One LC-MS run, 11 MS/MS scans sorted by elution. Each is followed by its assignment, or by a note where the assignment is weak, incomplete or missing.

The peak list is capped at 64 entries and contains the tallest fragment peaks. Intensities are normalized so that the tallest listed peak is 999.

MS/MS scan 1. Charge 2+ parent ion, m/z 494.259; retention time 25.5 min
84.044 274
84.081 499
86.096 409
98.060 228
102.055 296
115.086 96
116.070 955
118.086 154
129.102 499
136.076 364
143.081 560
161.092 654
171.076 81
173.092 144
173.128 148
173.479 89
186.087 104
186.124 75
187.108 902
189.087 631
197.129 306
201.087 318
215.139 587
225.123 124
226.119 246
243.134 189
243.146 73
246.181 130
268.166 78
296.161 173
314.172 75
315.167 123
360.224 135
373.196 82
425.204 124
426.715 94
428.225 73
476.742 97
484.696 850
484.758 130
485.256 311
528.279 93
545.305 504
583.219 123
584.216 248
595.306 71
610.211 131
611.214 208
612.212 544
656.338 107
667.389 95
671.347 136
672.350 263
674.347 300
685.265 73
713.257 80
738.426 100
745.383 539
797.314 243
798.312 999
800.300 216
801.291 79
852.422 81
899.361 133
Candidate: ELAEGQNKV
Confidence: 0.98
Modified residues: none
Intensity explained: 32%
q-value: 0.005
From protein: Alpha-protein kinase 2 (ALPK2, Q86TB3)
Order not fixed by the main ion series: E1-L2, G5-Q6
Fragment assignments:
a2: 215.139
y7: 745.383
y5: 545.305
imm. K-NH3: 84.081
imm. L/I: 86.096
parent-H2O++: 485.256
y6: 674.347
a1: 102.055
imm. E-H2O: 84.044
b2: 243.134
b3-H2O: 296.161
y1: 118.086
y3: 360.224
y2: 246.181
b2-H2O: 225.123
b4-H2O: 425.204
y6-H2O: 656.338
b8-H2O++: 426.715
y5-NH3: 528.279
y7++: 373.196
b8-H2O: 852.422
b3: 314.172
int GQNK: 428.225

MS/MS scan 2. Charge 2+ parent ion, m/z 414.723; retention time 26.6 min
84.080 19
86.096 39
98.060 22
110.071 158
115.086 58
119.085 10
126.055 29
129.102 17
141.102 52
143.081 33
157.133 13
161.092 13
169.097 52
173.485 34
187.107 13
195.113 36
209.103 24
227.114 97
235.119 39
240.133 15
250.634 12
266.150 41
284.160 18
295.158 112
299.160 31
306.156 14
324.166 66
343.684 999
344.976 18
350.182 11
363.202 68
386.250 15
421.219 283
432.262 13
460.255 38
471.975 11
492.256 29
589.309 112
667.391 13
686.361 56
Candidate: AAPPAPPHA
Confidence: 0.95
Modified residues: none
Intensity explained: 87%
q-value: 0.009
From protein: Period circadian protein homolog 2 (PER2, O15055)
Order not fixed by the main ion series: H8-A9
Fragment assignments:
y7++: 343.684
y4: 421.219
imm. H: 110.071
y6++: 295.158
y6: 589.309
y2: 227.114
int PPAP: 363.202
y3: 324.166
a2: 115.086
y7: 686.361
int AP-CO: 141.102
int AP: 169.097
int APP: 266.150
int PH: 235.119
int PPAPP: 460.255
int PP: 195.113
b2: 143.081
y5: 492.256
y2-H2O: 209.103
b3: 240.133
y3-H2O: 306.156

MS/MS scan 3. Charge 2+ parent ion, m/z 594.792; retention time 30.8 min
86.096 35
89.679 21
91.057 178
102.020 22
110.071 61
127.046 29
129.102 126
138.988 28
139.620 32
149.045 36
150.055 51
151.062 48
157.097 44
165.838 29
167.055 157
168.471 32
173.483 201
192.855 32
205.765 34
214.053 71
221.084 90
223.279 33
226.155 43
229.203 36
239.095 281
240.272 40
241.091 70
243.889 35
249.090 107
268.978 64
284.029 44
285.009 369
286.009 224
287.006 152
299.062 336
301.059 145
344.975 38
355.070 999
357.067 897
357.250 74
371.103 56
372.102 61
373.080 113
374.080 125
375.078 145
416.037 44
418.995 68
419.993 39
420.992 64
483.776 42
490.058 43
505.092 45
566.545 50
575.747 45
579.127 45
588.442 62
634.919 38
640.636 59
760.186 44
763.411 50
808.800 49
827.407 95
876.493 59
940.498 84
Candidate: unassigned

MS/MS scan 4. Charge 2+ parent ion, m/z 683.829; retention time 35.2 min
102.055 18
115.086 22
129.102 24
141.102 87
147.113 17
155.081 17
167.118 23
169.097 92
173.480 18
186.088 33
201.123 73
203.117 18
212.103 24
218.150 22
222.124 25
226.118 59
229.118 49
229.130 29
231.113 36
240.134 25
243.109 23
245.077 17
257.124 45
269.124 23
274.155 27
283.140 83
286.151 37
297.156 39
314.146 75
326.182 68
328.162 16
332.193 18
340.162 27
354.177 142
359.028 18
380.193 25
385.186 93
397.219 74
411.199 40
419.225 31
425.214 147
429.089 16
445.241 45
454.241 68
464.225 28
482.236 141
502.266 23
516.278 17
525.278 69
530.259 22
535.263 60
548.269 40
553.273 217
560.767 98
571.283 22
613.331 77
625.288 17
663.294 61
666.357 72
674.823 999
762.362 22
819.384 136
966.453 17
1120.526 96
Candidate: none found

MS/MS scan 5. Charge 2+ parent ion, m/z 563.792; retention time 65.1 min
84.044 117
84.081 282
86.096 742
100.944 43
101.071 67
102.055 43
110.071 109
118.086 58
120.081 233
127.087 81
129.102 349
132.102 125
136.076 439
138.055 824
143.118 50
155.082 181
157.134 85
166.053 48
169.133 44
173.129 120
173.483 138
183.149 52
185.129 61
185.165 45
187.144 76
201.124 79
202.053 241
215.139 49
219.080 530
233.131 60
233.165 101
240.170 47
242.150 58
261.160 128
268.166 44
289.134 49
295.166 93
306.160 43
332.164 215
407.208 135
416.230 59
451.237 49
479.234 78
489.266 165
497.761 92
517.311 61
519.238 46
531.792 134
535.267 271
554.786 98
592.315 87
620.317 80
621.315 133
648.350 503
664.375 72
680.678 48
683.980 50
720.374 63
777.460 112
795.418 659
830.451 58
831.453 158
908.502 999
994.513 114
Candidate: M[Oxidation]ALFIQRMT
Confidence: 0.95
Modified residues: oxidation on M1
Intensity explained: 54%
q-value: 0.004
From protein: Bile salt export pump (ABCB11, O95342)
Order not fixed by the main ion series: M1-A2, R7-T9
Fragment assignments:
y7: 908.502
imm. L/I: 86.096
y6: 795.418
b2: 219.080
y5: 648.350
y4: 535.267
imm. F: 120.081
b3: 332.164
b2-CH4SO: 155.082
y3: 407.208
parent-CH4SO++: 531.792
int LF: 261.160
imm. Q-NH3: 84.044
int LF-CO: 233.165
parent-H2O++: 554.786
b5: 592.315
int AL-CO: 157.134
b4: 479.234
imm. Q: 101.071
b6: 720.374
int AL: 185.129
int IQ: 242.150
a4: 451.237
b3-CH4SO: 268.166
y1-H2O: 102.055

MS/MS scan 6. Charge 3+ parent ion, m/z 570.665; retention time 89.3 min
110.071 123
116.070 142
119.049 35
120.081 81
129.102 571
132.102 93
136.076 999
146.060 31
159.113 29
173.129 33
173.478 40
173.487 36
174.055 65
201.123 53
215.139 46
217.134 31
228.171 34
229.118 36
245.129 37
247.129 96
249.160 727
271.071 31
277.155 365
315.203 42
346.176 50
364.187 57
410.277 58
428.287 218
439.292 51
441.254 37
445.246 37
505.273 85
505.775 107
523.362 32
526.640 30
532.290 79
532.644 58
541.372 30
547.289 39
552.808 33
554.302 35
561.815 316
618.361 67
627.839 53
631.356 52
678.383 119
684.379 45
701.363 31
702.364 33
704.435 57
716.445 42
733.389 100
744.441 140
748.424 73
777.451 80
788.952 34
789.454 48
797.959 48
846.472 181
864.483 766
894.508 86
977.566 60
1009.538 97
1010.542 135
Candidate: not identified

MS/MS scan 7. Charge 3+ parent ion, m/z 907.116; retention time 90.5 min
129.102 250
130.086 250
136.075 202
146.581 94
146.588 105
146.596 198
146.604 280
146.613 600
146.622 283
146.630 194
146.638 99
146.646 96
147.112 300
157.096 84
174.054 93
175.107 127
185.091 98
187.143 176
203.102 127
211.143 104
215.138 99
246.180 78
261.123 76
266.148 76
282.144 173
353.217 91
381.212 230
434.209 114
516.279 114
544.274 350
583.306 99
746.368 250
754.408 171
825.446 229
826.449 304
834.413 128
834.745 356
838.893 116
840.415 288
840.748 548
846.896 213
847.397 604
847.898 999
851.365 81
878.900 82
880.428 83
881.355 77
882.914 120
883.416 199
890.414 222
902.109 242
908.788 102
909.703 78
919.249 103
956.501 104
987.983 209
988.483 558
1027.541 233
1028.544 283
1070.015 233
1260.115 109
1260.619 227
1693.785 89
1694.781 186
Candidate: no confident match

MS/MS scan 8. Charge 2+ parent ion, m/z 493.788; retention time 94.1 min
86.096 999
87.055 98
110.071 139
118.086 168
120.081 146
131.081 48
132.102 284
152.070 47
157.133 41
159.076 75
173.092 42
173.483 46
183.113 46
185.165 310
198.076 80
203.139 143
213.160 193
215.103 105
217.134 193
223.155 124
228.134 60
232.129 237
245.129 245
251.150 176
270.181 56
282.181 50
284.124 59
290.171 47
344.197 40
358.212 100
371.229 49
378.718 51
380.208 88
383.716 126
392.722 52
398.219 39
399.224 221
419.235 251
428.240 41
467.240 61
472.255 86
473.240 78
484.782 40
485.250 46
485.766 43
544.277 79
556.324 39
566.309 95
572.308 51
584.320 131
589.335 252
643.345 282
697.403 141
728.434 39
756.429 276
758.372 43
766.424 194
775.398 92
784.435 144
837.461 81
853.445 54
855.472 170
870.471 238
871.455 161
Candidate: AVHLYISAL
Confidence: 0.90
Modified residues: none
Intensity explained: 37%
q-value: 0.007
From protein: Phospholipase A1 member A (PLA1A, Q53H76)
Order not fixed by the main ion series: A1-Y5
Fragment assignments:
imm. L/I: 86.096
y1: 132.102
b8-H2O++: 419.235
b7-H2O: 766.424
b8: 855.472
b7: 784.435
y2: 203.139
b6: 697.403
imm. H: 110.071
b5: 584.320
b7-H2O++: 383.716
b8-H2O: 837.461
b7++: 392.722
y3: 290.171
b8++: 428.240
parent-H2O++: 484.782
a5: 556.324
Likely interfering peptide: VIGEPFLNV (2+, m/z 494.28): y1 118.086, b2 213.160, y2 232.129, b3 270.181, b4 399.224, y5 589.335, b6 643.345, b7 756.429, y7 775.398, b8 870.471

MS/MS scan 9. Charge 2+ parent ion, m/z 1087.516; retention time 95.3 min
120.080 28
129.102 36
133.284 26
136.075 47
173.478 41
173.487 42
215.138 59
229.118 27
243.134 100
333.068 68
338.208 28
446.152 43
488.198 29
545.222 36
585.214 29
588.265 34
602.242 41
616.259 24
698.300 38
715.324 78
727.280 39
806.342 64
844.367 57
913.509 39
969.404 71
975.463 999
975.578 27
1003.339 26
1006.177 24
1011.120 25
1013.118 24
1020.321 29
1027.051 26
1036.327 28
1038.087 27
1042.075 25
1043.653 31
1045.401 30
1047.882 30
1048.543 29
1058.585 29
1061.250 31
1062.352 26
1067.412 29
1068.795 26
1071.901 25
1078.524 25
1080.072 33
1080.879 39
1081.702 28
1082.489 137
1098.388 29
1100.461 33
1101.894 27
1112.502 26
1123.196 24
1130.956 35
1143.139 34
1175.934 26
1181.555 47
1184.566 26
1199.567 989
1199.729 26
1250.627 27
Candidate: not identified

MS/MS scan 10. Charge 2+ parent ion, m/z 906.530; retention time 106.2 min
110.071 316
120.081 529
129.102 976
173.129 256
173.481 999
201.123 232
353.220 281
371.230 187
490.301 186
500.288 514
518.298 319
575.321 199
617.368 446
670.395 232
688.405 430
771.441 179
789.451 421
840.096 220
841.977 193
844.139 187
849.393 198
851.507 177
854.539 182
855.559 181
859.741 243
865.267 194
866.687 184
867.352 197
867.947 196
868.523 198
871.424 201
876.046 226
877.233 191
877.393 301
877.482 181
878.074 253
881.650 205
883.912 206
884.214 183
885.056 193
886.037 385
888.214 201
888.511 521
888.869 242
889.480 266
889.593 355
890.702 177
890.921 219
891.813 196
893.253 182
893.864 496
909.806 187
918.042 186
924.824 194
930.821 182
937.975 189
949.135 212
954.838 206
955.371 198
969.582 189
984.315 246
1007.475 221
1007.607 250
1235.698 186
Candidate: unknown

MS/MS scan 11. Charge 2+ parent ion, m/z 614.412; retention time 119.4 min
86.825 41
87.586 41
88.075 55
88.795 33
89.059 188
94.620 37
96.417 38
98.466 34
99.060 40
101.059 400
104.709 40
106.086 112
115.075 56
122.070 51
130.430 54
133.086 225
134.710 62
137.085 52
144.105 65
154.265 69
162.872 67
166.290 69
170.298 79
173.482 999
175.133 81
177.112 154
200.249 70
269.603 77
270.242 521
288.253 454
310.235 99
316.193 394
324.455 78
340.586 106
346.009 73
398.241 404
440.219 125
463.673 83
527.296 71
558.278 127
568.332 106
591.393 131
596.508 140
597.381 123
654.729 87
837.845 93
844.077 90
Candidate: unknown

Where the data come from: Sample origin: Homo sapiens. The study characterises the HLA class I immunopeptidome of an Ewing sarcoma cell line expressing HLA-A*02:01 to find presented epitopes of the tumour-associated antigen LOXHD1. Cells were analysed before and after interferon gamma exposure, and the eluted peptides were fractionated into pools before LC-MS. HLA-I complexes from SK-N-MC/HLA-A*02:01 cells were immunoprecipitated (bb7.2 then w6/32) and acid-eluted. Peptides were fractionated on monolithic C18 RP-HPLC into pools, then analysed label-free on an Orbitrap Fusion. Conditions of this sample: run type: fraction series; strain: SK-N-MC expressing HLA-A*02:01; material: cells; health: Ewing sarcoma; treatment: interferon gamma; dose: 100 IU/mL; time: 24 h; extract: HLA class I peptides (bb7.2 immunoprecipitation); fraction: 9. Keep in mind that nobody digested this sample with a protease before measuring it. Peptides were fragmented with HCD and the spectra were recorded on Orbitrap Fusion.